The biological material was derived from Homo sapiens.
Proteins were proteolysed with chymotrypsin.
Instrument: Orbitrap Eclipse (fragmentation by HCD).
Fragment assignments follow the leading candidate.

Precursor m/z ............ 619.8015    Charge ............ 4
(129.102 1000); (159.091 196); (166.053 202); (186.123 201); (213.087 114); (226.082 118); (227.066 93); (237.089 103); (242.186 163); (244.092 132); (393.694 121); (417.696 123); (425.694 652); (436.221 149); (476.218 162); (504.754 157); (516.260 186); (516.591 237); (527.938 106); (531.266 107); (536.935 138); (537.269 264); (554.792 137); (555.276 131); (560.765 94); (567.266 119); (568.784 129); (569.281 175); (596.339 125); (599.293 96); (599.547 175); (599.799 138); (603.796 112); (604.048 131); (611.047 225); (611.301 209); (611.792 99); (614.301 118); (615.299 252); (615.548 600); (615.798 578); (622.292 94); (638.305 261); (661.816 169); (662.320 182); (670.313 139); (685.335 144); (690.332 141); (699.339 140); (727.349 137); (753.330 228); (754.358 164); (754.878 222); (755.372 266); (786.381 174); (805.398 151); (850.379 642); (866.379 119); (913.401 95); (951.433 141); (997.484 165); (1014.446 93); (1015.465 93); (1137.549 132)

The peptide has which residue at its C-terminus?
M, that is, methionine.

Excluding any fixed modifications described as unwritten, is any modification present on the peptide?
Reportable modification: yes; oxidation on M22.

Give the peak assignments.
166.053 is y1 +M(ox) | 237.089 is y2 +A | 436.221 is y4 +KA | 567.266 is y5 +M | 638.305 is y6 +A | 753.330 is y7 +D | 850.379 is y8 +P | 425.694 is y8 2+ | 951.433 is y9 +T | 476.218 is y9 2+ | 568.784 is y11 2+ +GK | 661.816 is y12 2+ +W | 244.092 is b2 +QD | 699.339 is b12 2+ | 786.381 is y8-CH4SO | 393.694 is y8-CH4SO 2+ | 531.266 is y10-H2O 2+ | 226.082 is b2-H2O | 227.066 is b2-NH3 | 596.339 is b5-NH3 | 504.754 is b9-NH3 2+ | 1137.549 is b10-NH3 | 569.281 is b10-NH3 2+ | 662.320 is b11-NH3 2+ | 690.332 is b12-H2O 2+ | 754.878 is b13-NH3 2+ | 805.398 is b14-NH3 2+ | 615.299 is p-H2O 4+ | 615.548 is p-NH3 4+ | 186.123 is internal GK | 213.087 is internal PD | 242.186 is internal IK | 614.301 is internal PDAMKA | 159.091 is immonium W | 615.798 is p-NH3 4+ isotope

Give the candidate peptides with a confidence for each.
{"QDIKKPAEDEWGKTPDAMKAAM(ox)": "98%"}

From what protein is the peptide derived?
Ferritin light chain (FTL, P02792), residues 80 to 101.

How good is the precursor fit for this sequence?
Against the calculated m/z of 619.8016, the error is -0.2 ppm.

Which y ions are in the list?
y1, y2, y4, y5, y6, y7, y8, y9, y11 and y12.

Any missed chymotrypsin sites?
Yes, 1: after W11.